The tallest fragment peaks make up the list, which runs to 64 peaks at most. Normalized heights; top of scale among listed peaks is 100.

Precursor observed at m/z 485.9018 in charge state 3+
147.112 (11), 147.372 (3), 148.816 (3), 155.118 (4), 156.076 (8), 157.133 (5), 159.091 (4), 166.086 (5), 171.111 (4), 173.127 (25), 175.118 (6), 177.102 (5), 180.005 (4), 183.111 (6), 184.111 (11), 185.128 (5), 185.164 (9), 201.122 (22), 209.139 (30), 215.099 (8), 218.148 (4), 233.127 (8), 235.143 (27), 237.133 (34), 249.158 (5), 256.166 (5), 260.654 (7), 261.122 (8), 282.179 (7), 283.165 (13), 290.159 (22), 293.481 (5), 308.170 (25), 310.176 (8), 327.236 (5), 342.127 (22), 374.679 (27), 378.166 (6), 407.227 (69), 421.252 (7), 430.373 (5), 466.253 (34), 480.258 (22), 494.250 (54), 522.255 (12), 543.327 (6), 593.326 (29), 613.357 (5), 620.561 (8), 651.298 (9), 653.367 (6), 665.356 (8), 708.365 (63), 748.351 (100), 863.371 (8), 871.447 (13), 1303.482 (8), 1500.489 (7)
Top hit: HVAWVDPEDPYK (0.99)
Chemical formula: C68H94N16O20 | Monoisotopic mass: 1454.6830 Da | Precursor error: +0.4 ppm | Protein match: Acetyl-CoA carboxylase 1 (ACACA, Q13085) | Protein positions: 1735-1746 | Residues whose order the peaks leave open: H1-V2
Peak assignments:
147.112: y1
310.176: y2
407.227: y3
522.255: y4
651.298: y5
748.351: y6
374.679: y6++
863.371: y7
237.133: b2
308.170: b3
494.250: b4
593.326: b5
290.159: b3-H2O
209.139: a2
466.253: a4
171.111: int VA
233.127: int PY-CO
261.122: int PY
342.127: int DPE
159.091: immonium W

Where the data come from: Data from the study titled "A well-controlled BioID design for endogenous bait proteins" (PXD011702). Derived from Homo sapiens. The sample: strain: HCT116; material: cells; treatment: doxorubicin and biotin; dose: doxorubicin 1 µM; biotin 50 µM; time: 24 h; medium: McCoy's 5A with dialyzed FBS; extract: streptavidin enrichment of biotinylated proteins. Digestion was done with trypsin. The instrument was Q Exactive. Fragments with a clear isotope pattern were recalculated as singly charged ions.